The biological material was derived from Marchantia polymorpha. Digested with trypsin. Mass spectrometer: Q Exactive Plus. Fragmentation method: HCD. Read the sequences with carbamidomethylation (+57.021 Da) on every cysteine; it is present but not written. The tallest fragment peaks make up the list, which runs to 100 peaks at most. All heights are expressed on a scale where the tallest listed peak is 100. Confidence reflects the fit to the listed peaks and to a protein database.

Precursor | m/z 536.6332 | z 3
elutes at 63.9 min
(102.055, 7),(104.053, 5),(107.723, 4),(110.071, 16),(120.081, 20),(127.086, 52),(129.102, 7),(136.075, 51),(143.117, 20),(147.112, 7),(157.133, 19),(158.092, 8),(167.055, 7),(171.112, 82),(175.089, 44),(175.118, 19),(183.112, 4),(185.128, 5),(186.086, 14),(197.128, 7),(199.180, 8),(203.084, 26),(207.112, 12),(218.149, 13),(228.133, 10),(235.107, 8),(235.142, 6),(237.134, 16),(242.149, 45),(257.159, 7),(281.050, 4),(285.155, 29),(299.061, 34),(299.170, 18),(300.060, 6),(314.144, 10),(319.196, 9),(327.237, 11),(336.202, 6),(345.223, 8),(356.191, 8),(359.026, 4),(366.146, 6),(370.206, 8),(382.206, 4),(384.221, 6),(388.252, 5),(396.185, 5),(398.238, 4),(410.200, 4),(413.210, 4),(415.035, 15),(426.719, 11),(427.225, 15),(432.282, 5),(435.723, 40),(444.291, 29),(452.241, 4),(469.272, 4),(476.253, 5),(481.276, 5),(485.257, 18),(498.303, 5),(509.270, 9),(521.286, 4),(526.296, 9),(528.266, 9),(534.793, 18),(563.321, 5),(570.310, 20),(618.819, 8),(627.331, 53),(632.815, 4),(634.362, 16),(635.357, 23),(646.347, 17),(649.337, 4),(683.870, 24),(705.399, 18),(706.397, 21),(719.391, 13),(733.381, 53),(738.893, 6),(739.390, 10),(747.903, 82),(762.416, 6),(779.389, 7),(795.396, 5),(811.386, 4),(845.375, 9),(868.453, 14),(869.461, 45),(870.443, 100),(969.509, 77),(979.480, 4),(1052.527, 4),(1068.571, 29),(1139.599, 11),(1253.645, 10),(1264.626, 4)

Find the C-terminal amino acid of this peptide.
R, that is, arginine.

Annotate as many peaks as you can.
imm H (110.07) | a2 (143.12) | internal-AI-CO (157.13) | y1-NH3 (158.09) | b2 (171.11) | y1 (175.12) | internal-AI (185.13) | internal-NA (186.09) | internal-IN (228.13) | internal-VH (237.13) | b3 (242.15) | y2-NH3 (257.16) | internal-NAV (285.16) | internal-AIN (299.17) | internal-VVH (336.20) | y3 (345.22) | internal-GAIN (356.19) | internal-AINA (370.21) | internal-NAVV (384.22) | internal-INAV (398.24) | y8-H2O++ (426.72) | y8++ (435.72) | y4 (444.29) | b5 (469.27) | y9-H2O++ (476.25) | y9++ (485.26) | y10++ (534.79) | y11++ (570.31) | y12-NH3++ (618.82) | y12++ (627.33) | y6 (646.35) | y13++ (683.87) | y14++ (719.39) | y7 (733.38) | y15-H2O++ (738.89) | y15-NH3++ (739.39) | y15++ (747.90) | y8 (870.44) | y9 (969.51) | y10 (1068.57) | y12 (1253.65)

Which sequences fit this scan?
IGAINAVVHSSDVAVR (confident)

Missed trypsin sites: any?
Count: 0.

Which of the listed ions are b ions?
b2, b3 and b5.

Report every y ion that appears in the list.
y1, y3, y4, y6, y7, y8, y9, y10, y11, y12, y13, y14 and y15.